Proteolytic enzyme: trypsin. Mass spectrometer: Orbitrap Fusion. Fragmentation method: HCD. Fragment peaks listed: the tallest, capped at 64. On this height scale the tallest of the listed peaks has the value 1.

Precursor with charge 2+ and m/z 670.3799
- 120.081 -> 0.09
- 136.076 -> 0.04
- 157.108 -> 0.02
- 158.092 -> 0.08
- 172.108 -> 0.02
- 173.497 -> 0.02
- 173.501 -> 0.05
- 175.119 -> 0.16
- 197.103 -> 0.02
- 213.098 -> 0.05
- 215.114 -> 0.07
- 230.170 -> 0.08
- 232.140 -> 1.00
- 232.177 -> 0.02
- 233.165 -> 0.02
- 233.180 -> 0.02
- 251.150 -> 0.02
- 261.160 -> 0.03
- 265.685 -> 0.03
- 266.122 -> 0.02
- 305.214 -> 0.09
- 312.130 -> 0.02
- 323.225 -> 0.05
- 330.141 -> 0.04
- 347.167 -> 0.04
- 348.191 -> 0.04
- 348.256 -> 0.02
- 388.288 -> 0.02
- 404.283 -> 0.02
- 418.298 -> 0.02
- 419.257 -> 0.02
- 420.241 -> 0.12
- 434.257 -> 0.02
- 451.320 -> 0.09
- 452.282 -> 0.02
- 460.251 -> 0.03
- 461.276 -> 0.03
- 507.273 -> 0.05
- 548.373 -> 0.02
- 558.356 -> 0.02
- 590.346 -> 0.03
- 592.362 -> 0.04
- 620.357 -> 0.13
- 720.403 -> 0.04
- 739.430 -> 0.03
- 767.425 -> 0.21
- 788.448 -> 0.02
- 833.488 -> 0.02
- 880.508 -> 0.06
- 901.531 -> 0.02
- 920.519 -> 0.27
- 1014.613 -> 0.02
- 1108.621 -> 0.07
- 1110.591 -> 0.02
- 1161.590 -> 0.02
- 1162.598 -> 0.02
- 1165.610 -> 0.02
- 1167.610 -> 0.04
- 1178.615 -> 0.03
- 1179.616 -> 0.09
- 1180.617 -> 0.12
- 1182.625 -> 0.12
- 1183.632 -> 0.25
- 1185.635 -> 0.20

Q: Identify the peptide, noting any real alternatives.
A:
  [+304.2071]-DSLFILDGR [confident, 99%]

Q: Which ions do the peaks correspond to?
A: imm F 120.081; y1-H2O 157.108; y1-NH3 158.092; y1 175.119; y2-NH3 215.114; y2 232.140; LF-CO internal 233.165; LF internal 261.160; tag ion 305.214; y3-NH3 330.141; y3 347.167; SLF internal 348.191; b1 420.241; y4 460.251; SLFI internal 461.276; b2 507.273; a3 592.362; b3 620.357; y6 720.403; a4 739.430; b4 767.425; y7 833.488; b5 880.508; y8 920.519; b7 1108.621

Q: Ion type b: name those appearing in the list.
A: b1, b2, b3, b4, b5 and b7.

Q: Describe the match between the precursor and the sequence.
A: Calc. m/z 670.3807, error -1.2 ppm.